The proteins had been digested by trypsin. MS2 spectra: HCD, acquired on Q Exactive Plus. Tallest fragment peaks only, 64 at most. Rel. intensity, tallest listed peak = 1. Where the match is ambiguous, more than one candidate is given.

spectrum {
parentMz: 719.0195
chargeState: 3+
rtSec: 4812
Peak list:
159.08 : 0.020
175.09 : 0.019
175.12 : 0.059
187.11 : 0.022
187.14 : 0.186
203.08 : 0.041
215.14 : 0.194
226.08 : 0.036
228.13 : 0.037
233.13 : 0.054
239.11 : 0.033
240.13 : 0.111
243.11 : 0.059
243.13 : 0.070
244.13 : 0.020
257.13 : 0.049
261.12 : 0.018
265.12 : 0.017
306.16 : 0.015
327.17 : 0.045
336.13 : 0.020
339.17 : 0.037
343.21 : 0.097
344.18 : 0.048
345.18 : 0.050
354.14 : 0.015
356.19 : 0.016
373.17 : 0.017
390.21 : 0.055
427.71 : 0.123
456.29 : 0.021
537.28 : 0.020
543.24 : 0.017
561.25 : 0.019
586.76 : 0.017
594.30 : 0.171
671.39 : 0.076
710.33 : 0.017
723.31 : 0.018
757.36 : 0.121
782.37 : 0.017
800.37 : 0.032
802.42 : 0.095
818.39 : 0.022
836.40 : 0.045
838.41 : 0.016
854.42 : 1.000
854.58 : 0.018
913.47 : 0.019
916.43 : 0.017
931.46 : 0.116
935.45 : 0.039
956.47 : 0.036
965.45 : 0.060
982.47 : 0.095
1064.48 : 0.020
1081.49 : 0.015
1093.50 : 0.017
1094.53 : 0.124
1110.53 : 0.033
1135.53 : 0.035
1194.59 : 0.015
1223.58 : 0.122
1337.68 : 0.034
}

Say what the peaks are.
175.12,y1 +R
390.21,y3 +NT
537.28,y4 +F
594.30,y5 +G
757.36,y6 +Y
854.42,y7 +P
427.71,y7++
982.47,y8 +Q
1110.53,y9 +Q
1337.68,y11 +LN
159.08,b2 +GT
345.18,b4 +VS
818.39,b9
931.46,b10 +L
836.40,y7-H2O
965.45,y8-NH3
1093.50,y9-NH3
782.37,y14-NH3++
240.13,b3-H2O
327.17,b4-H2O
800.37,b9-H2O
913.47,b10-H2O
187.11,internal VS
228.13,internal LN
233.13,internal PY-CO
243.11,internal NQ
244.13,internal SGV
257.13,internal QQ
261.12,internal PY
356.19,internal LNQ
373.17,internal ESGV

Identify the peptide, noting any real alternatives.
GTVSTESGVLNQQPYGFNTR
Posterior probability: 99%

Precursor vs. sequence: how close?
The error is +1.2 ppm relative to the theoretical m/z of 719.0187.

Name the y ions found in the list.
y1, y3, y4, y5, y6, y7, y8, y9 and y11.